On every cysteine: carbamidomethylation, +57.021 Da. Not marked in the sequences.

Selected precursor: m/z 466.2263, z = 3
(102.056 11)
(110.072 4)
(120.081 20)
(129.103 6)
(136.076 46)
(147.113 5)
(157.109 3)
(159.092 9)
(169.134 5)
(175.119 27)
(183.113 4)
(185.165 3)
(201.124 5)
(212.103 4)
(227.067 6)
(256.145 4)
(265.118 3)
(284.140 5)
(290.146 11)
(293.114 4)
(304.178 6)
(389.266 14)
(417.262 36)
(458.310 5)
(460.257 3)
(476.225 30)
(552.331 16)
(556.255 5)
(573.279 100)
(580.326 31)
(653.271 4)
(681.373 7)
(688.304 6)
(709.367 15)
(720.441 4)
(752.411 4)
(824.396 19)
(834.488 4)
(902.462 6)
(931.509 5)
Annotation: 175.119 = y1 | 290.146 = y2 | 476.225 = y3 | 573.279 = y4 | 688.304 = y5 | 304.178 = b2 | 417.262 = b3 | 580.326 = b4 | 709.367 = b5 | 824.396 = b6 | 157.109 = y1-H2O | 556.255 = y4-NH3 | 389.266 = a3 | 552.331 = a4 | 681.373 = a5 | 256.145 = internal PW-CO | 265.118 = internal YE-CO | 284.140 = internal PW | 293.114 = internal YE | 102.056 = imm(E) | 120.081 = imm(F) | 136.076 = imm(Y) | 159.092 = imm(W)
Candidate: RFLYEDPWDR (confidence 0.99)
PTMs: none | Chemical formula: C65H89N17O18 | Calculated mass: 1395.6571 Da | Precursor mass error: -0.1 ppm | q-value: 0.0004 | Protein match: Pyruvate carboxylase (SMACR_05967, A0A8S8ZUM7) | Observed mass: 1395.657 Da | Cleavage: one end was not made by the enzyme | Stretches of unproven order: R1-F2

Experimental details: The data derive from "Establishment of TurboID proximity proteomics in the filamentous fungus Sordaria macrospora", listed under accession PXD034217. The material is from Sordaria macrospora. Sample conditions: material: mycelium; medium: Sordaria Westergaard's medium with 50 nM biotin and 40 mg/L arginine; time: 4 days growth; treatment: biotin boost 10 µM, 30 min; extract: biotin affinity purification (Strep-Tactin). Proteins were proteolysed with trypsin. The mass spectrometer used for acquisition was Q Exactive HF. Fragment peaks have been charge-reduced to 1+ wherever their charge could be determined.